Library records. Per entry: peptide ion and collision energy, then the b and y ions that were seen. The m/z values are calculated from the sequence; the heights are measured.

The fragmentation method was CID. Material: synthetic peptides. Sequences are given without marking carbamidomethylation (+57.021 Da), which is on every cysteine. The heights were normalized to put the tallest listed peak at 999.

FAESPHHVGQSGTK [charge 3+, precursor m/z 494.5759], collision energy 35
- 219.113/210 b2
- 348.155/40 b3
- 403.683/20 b7++
- 407.214/60 y8++
- 435.187/20 b4
- 453.217/30 b8++
- 475.744/110 y9++
- 524.270/160 y10++
- 567.786/200 y11++
- 577.294/60 y6
- 632.307/999 y12++
- 668.307/559 b13++
- 669.299/90 b6
- 676.362/40 y7
- 813.421/20 y8

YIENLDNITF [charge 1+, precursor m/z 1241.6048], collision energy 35
- 520.240/20 b4
- 633.324/110 b5
- 722.372/20 y6
- 748.351/140 b6
- 836.415/50 y7
- 862.394/150 b7
- 965.457/50 y8
- 975.478/999 b8
- 1076.526/340 b9

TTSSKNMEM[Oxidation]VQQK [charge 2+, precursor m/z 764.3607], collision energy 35
- 403.230/118 y3
- 502.298/118 y4
- 505.262/235 b5
- 563.249/59 b10++
- 576.281/235 y9++
- 619.305/470 b6
- 627.279/118 b11++
- 649.334/353 y5
- 663.313/529 y11++
- 691.308/176 b12++
- 713.837/353 y12++
- 750.345/176 b7
- 778.376/235 y6
- 879.388/294 b8
- 909.417/176 y7
- 1023.460/999 y8
- 1026.423/176 b9
- 1125.491/294 b10
- 1151.555/176 y9
- 1253.550/118 b11
- 1325.619/59 y11
- 1381.609/118 b12

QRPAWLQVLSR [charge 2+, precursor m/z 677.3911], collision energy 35
- 285.167/162 b2
- 440.743/54 b7++
- 474.303/54 y4
- 490.277/54 b8++
- 535.311/54 y9++
- 546.819/27 b9++
- 602.362/81 y5
- 613.362/81 y10++
- 639.336/54 b5
- 715.446/81 y6
- 752.420/54 b6
- 880.479/81 b7
- 901.525/81 y7
- 979.547/81 b8
- 1069.615/999 y9
- 1092.631/54 b9
- 1179.663/81 b10

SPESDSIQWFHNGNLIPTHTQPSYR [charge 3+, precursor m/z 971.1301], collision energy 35
- 314.135/20 b3
- 444.720/50 y7++
- 516.194/50 b5
- 522.267/120 y4
- 543.770/290 y9++
- 600.312/60 y10++
- 603.226/20 b6
- 650.326/40 y5
- 656.854/30 y11++
- 714.813/20 b12++
- 716.310/30 b7
- 742.386/30 y13++
- 751.373/120 y6
- 799.408/70 y14++
- 800.345/120 b14++
- 844.368/40 b8
- 856.887/190 b15++
- 867.937/120 y15++
- 888.432/60 y7
- 913.429/200 b16++
- 941.471/140 y16++
- 961.955/10 b17++
- 989.480/40 y8
- 1012.479/20 b18++
- 1030.448/30 b9
- 1034.511/130 y17++
- 1081.009/50 b19++
- 1086.533/999 y9
- 1131.532/20 b20++
- 1155.082/30 y19++
- 1177.516/20 b10
- 1195.562/70 b21++
- 1198.598/100 y20++
- 1199.617/130 y10
- 1256.112/40 y21++
- 1299.628/70 y22++
- 1312.701/10 y11
- 1314.575/40 b11
- 1364.149/30 y23++
- 1428.618/20 b12
- 1483.765/10 y13
- 1599.682/20 b14
- 1712.766/20 b15
- 1825.850/90 b16

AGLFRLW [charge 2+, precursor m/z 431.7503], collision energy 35
- 129.066/50 b2
- 205.097/250 y1
- 242.150/220 b3
- 318.181/100 y2
- 367.721/999 y5++
- 389.218/80 b4
- 396.232/100 y6++
- 474.282/260 y3
- 545.319/110 b5
- 621.351/959 y4
- 658.404/450 b6
- 734.435/130 y5
- 791.456/80 y6

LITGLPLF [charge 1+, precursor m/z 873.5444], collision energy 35
- 279.170/20 y2
- 376.223/999 y3
- 385.245/200 b4
- 489.307/50 y4
- 498.329/679 b5
- 546.329/80 y5
- 595.381/210 b6
- 647.376/250 y6
- 708.465/739 b7
- 760.460/270 y7

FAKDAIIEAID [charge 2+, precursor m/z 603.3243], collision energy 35
- 219.113/10 b2
- 247.129/110 y2
- 318.166/50 y3
- 347.208/50 b3
- 444.745/120 b8++
- 447.209/230 y4
- 462.235/20 b4
- 480.263/999 b9++
- 529.790/30 y10++
- 533.272/70 b5
- 536.805/939 b10++
- 560.293/200 y5
- 646.356/330 b6
- 673.377/30 y6
- 744.414/30 y7
- 759.440/460 b7
- 859.441/10 y8
- 888.483/220 b8
- 959.520/979 b9
- 987.536/30 y9
- 1072.604/10 b10

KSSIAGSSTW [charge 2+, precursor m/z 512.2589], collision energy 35
- 205.097/415 y1
- 216.134/26 b2
- 303.166/13 b3
- 306.145/208 y2
- 316.174/13 b7++
- 393.177/117 y3
- 410.214/26 b9++
- 416.250/246 b4
- 480.209/78 y4
- 487.287/298 b5
- 537.230/182 y5
- 544.309/91 b6
- 608.267/298 y6
- 631.341/221 b7
- 718.373/221 b8
- 721.352/26 y7
- 808.384/13 y8
- 819.421/999 b9

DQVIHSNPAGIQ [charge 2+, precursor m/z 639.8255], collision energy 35
- 244.093/40 b2
- 260.160/60 y2
- 317.182/90 y3
- 343.161/30 b3
- 388.219/20 y4
- 456.245/20 b4
- 481.738/20 b9++
- 485.272/400 y5
- 510.249/350 b10++
- 518.283/20 y10++
- 566.791/999 b11++
- 582.312/30 y11++
- 593.304/40 b5
- 599.315/20 y6
- 680.336/10 b6
- 686.347/30 y7
- 794.379/430 b7
- 823.406/70 y8
- 891.432/40 b8
- 936.490/40 y9
- 962.469/330 b9
- 1019.490/280 b10
- 1035.558/40 y10
- 1132.575/909 b11